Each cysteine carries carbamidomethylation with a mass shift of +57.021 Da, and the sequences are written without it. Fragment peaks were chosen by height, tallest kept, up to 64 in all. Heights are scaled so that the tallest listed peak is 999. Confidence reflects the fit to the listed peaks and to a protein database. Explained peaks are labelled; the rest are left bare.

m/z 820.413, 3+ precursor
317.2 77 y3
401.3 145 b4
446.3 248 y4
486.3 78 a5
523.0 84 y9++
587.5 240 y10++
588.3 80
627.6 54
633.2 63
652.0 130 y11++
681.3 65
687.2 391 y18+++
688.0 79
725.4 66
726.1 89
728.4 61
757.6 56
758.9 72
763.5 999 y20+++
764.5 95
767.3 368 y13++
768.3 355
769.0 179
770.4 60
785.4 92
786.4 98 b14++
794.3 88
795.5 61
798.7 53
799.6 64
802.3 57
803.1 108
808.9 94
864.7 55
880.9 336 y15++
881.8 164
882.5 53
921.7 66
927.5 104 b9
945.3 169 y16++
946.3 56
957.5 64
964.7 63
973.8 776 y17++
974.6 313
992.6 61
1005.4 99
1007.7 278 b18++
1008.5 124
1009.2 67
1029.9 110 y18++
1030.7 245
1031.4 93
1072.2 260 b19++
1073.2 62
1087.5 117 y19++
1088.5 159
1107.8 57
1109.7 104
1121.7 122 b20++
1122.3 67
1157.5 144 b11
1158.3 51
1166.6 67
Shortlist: {"GDLDLGKLDTEEERQAQDEVAK": "99%"}
Formula: C101H167N29O42; Calculated monoisotopic mass: 2458.1823 Da; Explained intensity: 56%

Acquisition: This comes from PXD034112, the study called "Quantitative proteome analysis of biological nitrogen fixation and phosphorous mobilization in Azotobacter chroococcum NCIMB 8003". Digestion was done with trypsin. Mass spectrometer: Orbitrap Fusion. Fragmentation method: CID. Low-resolution MS/MS; allow 0.5 m/z on fragment masses.